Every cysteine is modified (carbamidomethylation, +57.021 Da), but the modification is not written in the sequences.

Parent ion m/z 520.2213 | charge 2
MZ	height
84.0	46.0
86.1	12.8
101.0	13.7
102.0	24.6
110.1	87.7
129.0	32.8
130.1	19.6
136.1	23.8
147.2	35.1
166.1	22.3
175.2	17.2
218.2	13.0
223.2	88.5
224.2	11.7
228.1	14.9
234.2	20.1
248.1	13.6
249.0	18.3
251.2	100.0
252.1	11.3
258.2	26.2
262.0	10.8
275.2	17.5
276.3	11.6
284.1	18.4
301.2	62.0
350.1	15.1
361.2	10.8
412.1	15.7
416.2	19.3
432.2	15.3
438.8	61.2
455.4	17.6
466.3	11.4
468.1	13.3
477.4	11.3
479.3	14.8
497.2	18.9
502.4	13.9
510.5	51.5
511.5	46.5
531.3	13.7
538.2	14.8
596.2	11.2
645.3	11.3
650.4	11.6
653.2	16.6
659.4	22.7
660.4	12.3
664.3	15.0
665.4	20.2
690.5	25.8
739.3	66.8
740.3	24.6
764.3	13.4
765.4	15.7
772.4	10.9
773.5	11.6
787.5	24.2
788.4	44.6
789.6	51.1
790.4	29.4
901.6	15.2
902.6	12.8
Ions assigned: y1 (147.2) | y2 (234.2) | y4 (479.3) | y6 (739.3) | y7++ (438.8) | b2 (301.2) | b3 (432.2) | y1-H2O (129.0) | b6-H2O (788.4) | imm. H (110.1) | y6 M+1 (740.3)
Call: YHMEMNSK (99%)
Elemental formula: C43H66N12O14S2
Backbone bonds with an ion: 6 of 7
Source protein: Oxysterol-binding protein-related protein 10 (OSBPL10, Q9BXB5)
Protein positions: 172-179

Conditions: Species of origin: Homo sapiens. Protein digestion was performed with trypsin. Tandem mass spectra were obtained on Orbitrap Eclipse by means of HCD fragmentation. Fragment tolerance: 0.5 m/z.